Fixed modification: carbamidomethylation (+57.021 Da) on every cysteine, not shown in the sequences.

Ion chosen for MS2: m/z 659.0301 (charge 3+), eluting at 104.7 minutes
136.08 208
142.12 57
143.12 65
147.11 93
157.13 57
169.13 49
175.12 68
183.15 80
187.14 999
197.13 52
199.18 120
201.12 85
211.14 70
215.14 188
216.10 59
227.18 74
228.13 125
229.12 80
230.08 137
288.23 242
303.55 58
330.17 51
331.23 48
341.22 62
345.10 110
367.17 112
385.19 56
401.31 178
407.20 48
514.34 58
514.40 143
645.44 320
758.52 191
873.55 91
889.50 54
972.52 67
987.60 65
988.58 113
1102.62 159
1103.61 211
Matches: {"VQLVGDDLFVTNTEILAK": "90%"}
Formula: C89H147N21O29; Calculated mass: 1974.0674 Da; Mass error: +0.6 ppm; Explained intensity: 11%; Bond coverage: 6 of 17; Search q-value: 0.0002
Identified fragments:
- y(1), 147.11
- y(3), 331.23
- y(8), 889.50
- y(9), 988.58
- b(2), 228.13
- b(3), 341.22
- y(2)-NH3, 201.12

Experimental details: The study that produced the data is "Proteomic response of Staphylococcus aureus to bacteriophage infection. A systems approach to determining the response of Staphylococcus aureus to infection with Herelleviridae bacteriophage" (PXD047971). The sample was sourced from Staphylococcus aureus. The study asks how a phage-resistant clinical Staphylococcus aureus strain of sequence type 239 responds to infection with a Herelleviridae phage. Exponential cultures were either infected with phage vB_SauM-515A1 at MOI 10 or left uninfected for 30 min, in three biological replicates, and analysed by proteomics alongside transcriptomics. Cells were lysed with lysostaphin and deoxycholate, reduced with TCEP, alkylated with chloroacetamide, precipitated with chloroform-methanol, digested with trypsin and desalted on C18. Analysis was by nanoLC reversed-phase C18 on a Q Exactive HF-X with nano-ESI. Recorded for this sample: strain: SA191REV (sequence type 239); material: cells; medium: LB. The protease here was trypsin.